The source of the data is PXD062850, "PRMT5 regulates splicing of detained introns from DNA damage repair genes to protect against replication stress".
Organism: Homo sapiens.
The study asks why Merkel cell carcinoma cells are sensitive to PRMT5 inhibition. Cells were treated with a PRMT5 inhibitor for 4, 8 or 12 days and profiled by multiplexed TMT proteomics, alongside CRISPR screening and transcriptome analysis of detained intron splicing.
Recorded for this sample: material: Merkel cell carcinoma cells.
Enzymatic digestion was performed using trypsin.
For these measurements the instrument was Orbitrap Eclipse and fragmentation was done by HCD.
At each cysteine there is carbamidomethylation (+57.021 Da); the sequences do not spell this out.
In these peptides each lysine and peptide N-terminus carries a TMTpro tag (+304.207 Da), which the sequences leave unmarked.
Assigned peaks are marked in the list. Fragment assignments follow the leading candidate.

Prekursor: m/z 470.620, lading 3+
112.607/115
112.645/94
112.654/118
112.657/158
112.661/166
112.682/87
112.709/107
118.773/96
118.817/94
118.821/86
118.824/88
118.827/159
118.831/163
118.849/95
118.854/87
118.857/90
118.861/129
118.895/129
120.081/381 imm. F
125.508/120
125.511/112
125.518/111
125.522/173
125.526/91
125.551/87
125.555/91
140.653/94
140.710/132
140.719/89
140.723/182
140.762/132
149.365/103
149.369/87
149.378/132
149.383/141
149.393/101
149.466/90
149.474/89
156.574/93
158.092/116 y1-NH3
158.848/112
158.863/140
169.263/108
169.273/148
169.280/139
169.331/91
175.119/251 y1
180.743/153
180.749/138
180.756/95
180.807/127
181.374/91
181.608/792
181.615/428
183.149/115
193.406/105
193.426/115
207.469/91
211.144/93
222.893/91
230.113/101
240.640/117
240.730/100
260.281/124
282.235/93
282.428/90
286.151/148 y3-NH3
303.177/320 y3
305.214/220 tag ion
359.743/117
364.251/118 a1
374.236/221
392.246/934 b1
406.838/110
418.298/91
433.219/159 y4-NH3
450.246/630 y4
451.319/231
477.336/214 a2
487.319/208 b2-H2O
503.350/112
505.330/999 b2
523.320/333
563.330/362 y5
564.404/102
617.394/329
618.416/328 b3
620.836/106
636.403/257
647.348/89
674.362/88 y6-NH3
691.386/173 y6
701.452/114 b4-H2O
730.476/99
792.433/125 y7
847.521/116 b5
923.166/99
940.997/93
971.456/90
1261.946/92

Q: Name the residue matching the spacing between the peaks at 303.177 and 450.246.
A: Here the gap is 147.069, a match for phenylalanine (F) with its residue mass of 147.068.

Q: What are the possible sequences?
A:
  SILTQIFGAR (prob. 99%)

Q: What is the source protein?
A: Kinase D-interacting substrate of 220 kDa (KIDINS220, Q9ULH0), residues 417 to 426.

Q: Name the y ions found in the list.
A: y1, y3, y4, y5, y6 and y7.

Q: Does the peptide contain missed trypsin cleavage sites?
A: No.

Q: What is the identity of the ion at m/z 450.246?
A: Assignment for m/z 450.246: y4, i.e. the last 4 residues (FGAR), charge 1+.